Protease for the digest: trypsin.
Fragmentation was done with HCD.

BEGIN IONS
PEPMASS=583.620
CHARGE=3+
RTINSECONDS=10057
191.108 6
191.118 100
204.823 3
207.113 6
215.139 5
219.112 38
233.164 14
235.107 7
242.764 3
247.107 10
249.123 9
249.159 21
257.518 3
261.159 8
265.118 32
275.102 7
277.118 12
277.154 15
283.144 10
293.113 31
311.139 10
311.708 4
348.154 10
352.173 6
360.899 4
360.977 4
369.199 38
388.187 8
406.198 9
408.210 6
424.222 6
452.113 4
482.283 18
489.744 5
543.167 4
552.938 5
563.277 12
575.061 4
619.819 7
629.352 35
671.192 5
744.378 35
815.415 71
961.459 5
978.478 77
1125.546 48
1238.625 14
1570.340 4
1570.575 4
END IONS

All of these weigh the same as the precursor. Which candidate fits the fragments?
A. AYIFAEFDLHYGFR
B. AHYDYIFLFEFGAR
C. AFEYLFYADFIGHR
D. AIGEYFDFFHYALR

Option C. b and y ion matches: 1 for A, 0 for B, 14 for C and 0 for D.

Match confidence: 0.99
Explained peaks: y3 = 369.199; y4 = 482.283; y5 = 629.352; y6 = 744.378; y7 = 815.415; y7^2 = 408.210; y8 = 978.478; y8^2 = 489.744; y9 = 1125.546; y9^2 = 563.277; y10 = 1238.625; y10^2 = 619.819; b2 = 219.112; b3 = 348.154; y3-NH3 = 352.173; y8-NH3 = 961.459; a2 = 191.118; internal YA-CO = 207.113; internal LF-CO = 233.164; internal YA = 235.107; internal FE-CO = 249.123; internal YL-CO = 249.159; internal LF = 261.159; internal EY-CO = 265.118; internal EY-H2O = 275.102; internal FE = 277.118; internal YL = 277.154; internal FY-CO = 283.144; internal EY = 293.113; internal FY = 311.139; internal EYL-H2O = 388.187; internal EYL = 406.198; internal YLF = 424.222